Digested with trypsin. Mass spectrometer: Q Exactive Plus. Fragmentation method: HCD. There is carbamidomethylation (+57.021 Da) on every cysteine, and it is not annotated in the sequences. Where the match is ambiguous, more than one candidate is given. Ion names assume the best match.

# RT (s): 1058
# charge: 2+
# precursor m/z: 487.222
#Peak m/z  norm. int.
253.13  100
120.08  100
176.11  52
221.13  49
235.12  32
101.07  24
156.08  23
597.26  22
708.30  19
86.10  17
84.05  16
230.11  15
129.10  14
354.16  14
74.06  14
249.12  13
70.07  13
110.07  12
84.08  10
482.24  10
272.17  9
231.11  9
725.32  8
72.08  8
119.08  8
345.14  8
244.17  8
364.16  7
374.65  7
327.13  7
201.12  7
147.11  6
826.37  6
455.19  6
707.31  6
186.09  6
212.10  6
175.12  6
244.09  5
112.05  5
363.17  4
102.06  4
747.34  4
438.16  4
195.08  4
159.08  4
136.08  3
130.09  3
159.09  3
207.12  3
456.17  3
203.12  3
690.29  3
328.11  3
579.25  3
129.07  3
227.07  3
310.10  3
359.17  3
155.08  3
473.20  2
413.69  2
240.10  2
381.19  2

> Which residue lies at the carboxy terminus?
Residue: histidine (H).

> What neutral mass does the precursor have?
Neutral mass: 972.429 Da; formula: (m/z − 1.00728) × 2.

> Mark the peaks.
156.08 -> y1 +H | 253.13 -> y2 +P | 381.19 -> y3 +Q | 482.24 -> y4 +T | 597.26 -> y5 +D | 725.32 -> y6 +Q | 826.37 -> y7 +T | 413.69 -> y7++ | 249.12 -> b2 +FT | 235.12 -> y2-H2O | 364.16 -> y3-NH3 | 579.25 -> y5-H2O | 707.31 -> y6-H2O | 708.30 -> y6-NH3 | 354.16 -> y6-H2O++ | 231.11 -> b2-H2O | 359.17 -> b3-H2O | 221.13 -> a2 | 212.10 -> int(TQ-H2O) | 230.11 -> int(TQ) | 244.09 -> int(QD) | 327.13 -> int(TQD-H2O) | 345.14 -> int(TQD) | 473.20 -> int(QDTQ) | 70.07 -> Imm-P | 74.06 -> Imm-T | 84.05 -> Imm-Q-NH3 | 101.07 -> Imm-Q | 110.07 -> Imm-H | 120.08 -> Imm-F

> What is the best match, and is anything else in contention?
FTQDTQPH, 99%

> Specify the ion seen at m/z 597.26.
That peak, m/z 597.26, is y5: the last 5 residues (DTQPH), charge 1+.